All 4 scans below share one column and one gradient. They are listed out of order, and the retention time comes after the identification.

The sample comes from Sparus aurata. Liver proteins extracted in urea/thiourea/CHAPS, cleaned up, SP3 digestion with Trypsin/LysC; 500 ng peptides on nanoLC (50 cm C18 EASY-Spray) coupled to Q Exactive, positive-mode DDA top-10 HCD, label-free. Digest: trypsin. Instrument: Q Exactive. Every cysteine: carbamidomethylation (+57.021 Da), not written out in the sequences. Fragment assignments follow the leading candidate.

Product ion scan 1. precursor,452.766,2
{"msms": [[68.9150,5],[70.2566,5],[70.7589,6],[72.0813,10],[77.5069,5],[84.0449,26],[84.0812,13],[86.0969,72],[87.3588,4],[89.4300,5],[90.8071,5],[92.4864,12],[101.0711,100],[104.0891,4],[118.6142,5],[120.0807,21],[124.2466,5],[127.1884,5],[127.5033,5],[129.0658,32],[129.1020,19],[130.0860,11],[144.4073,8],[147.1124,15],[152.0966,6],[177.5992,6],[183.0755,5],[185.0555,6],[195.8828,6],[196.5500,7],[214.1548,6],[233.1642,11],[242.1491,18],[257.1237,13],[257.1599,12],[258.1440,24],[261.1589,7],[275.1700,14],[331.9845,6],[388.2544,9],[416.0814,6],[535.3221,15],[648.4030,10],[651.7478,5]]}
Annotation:
147.1124: y1 +K
275.1700: y2 +Q
388.2544: y3 +I
535.3221: y4 +F
648.4030: y5 +L
129.0658: b2 +GA
257.1237: b3 +Q
129.1020: y1-H2O
130.0860: y1-NH3
257.1599: y2-H2O
258.1440: y2-NH3
101.0711: a2
214.1548: internal-QL-CO
233.1642: internal-LF-CO
242.1491: internal-QL
261.1589: internal-LF
84.0449: imm. Q-NH3
84.0812: imm. K-NH3
86.0969: imm. L/I
120.0807: imm. F
Top candidate: GAQLFIQK
Assignment confidence: almost certain
Retention time: 46.2 min

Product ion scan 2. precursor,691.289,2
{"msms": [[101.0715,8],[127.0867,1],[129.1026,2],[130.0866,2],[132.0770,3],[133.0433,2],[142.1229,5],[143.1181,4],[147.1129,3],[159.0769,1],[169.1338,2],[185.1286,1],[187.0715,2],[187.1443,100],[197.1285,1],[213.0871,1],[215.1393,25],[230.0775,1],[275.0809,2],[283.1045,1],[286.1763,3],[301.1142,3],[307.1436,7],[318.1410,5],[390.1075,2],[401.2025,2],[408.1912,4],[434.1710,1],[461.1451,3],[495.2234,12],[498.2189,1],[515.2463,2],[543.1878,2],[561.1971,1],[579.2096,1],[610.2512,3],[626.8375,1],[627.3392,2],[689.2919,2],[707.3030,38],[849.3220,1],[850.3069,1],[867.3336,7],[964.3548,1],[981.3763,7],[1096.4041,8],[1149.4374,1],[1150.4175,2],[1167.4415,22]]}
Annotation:
147.1129: y1 +K
307.1436: y2 +C
408.1912: y3 +T
495.2234: y4 +S
610.2512: y5 +D
707.3030: y6 +P
867.3336: y7 +C
434.1710: y7++
981.3763: y8 +N
1096.4041: y9 +D
1167.4415: y10 +A
215.1393: b2 +TI
286.1763: b3 +A
401.2025: b4 +D
515.2463: b5 +N
129.1026: y1-H2O
130.0866: y1-NH3
689.2919: y6-H2O
849.3220: y7-H2O
850.3069: y7-NH3
964.3548: y8-NH3
1149.4374: y10-H2O
1150.4175: y10-NH3
197.1285: b2-H2O
498.2189: b5-NH3
187.1443: a2
159.0769: internal-AD-CO
185.1286: internal-IA
187.0715: internal-AD
213.0871: internal-PD
230.0775: internal-DN
275.0809: internal-NC
301.1142: internal-ADN
390.1075: internal-DNC
461.1451: internal-ADNC
561.1971: internal-PDSTC
133.0433: imm. C(cam)
Top candidate: TIADNCPDSTCK
Assignment confidence: almost certain
Retention time: 20.6 min

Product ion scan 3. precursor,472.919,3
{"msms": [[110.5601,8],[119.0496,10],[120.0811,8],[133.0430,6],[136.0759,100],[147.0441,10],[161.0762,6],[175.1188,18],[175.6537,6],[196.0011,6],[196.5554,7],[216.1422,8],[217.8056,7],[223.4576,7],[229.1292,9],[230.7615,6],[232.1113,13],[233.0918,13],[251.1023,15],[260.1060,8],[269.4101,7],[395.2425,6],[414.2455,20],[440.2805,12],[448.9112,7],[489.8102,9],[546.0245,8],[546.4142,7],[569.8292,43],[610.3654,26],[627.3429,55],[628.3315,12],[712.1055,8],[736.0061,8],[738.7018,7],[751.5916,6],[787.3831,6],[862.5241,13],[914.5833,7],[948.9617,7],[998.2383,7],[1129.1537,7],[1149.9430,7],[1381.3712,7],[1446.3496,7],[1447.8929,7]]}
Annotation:
175.1188: y1 +R
414.2455: y4 +PAA
610.3654: y6 +PV
440.2805: y8++ +IR
489.8102: y9++ +V
569.8292: y10++ +C
627.3429: y11++ +D
229.1292: y2-NH3
862.5241: y8-NH3
251.1023: a2
232.1113: internal-CV-CO
260.1060: internal-CV
133.0430: imm. C(cam)
136.0759: imm. Y
Top candidate: YDCVIRPVPAAR
Assignment confidence: almost certain
Retention time: 42.5 min

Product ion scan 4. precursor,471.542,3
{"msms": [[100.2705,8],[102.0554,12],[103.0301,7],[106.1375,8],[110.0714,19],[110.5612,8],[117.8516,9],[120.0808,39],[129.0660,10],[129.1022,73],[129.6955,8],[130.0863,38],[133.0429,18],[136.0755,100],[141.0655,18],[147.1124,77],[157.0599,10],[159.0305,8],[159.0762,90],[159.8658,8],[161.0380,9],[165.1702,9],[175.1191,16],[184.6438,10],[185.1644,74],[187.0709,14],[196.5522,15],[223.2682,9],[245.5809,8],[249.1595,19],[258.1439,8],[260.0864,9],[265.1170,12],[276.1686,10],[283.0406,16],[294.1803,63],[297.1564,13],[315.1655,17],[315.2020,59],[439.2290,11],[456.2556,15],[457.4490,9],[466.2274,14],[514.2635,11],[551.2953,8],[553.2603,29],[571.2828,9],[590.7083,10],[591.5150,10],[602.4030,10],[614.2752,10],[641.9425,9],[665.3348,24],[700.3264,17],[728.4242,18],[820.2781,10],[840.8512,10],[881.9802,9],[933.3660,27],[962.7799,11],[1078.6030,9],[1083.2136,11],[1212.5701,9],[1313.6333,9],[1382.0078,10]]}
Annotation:
147.1124: y1 +K
294.1803: y2 +F
466.2274: y4 +GD
553.2603: y5 +S
187.0709: b2 +DA
456.2556: b4 +LR
571.2828: b5 +D
700.3264: b6 +E
129.1022: y1-H2O
130.0863: y1-NH3
276.1686: y2-H2O
439.2290: b4-NH3
159.0762: a2
260.0864: internal-SGD
514.2635: internal-LRDE
102.0554: imm. E
120.0808: imm. F
133.0429: imm. C(cam)
Top candidate: DALRDECSGDFK
Assignment confidence: almost certain
Retention time: 32.2 min